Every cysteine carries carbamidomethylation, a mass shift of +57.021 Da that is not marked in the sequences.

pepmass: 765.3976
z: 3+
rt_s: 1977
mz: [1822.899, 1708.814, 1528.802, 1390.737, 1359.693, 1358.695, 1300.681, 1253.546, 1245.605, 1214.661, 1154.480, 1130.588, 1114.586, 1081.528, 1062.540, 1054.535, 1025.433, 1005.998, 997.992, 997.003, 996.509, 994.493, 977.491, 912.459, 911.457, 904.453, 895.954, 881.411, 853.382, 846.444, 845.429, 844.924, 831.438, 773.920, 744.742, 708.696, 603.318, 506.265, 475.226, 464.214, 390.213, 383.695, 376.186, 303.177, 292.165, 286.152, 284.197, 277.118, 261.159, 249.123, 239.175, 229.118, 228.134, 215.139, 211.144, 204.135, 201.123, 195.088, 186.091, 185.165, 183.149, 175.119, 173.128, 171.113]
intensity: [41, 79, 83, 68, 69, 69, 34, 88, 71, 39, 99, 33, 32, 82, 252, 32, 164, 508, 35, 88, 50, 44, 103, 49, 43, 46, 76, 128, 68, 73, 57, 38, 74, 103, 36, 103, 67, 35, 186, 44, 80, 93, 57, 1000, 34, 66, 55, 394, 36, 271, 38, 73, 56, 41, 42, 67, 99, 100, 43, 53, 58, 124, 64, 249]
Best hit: GILGYEDRPLVSIDYKGDQR - high
PTMs: none
Molecular formula: C101H160N28O33
Calculated monoisotopic mass: 2293.1703 Da
Error: +0.3 ppm
Intensity explained: 63%
Cleavages seen: 16 of 19
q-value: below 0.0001
From protein: Glyceraldehyde-3-phosphate dehydrogenase (gap, B6EN84)
Protein positions: 271-290
Precursor neutral mass: 2293.171 Da
Peak assignments: 175.119 = y1; 303.177 = y2; 475.226 = y4; 603.318 = y5; 383.695 = y6²⁺; 881.411 = y7; 994.493 = y8; 1081.528 = y9; 1390.737 = y12; 773.920 = y13²⁺; 831.438 = y14²⁺; 895.954 = y15²⁺; 977.491 = y16²⁺; 1005.998 = y17²⁺; 1062.540 = y18²⁺; 708.696 = y18³⁺; 171.113 = b2; 284.197 = b3; 904.453 = b8; 1114.586 = b10; 1300.681 = b12; 1528.802 = b14; 996.509 = b18²⁺; 286.152 = y2-NH3; 173.128 = internal SI-CO; 183.149 = internal PL-CO; 201.123 = internal SI; 211.144 = internal PL; 229.118 = internal ID; 292.165 = internal YK; 464.214 = internal DYKG; 997.003 = b18²⁺ iso1

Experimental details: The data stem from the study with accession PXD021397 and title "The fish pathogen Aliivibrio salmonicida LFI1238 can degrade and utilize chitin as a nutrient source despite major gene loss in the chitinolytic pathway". Taxonomy: Aliivibrio salmonicida LFI1238. Conditions of this sample: strain: LFI1238; medium: minimal medium with 1% beta-chitin as sole carbon source; time: mid-exponential phase. The protease used was trypsin. The measurements used Q Exactive as the mass spectrometer and HCD for fragmentation.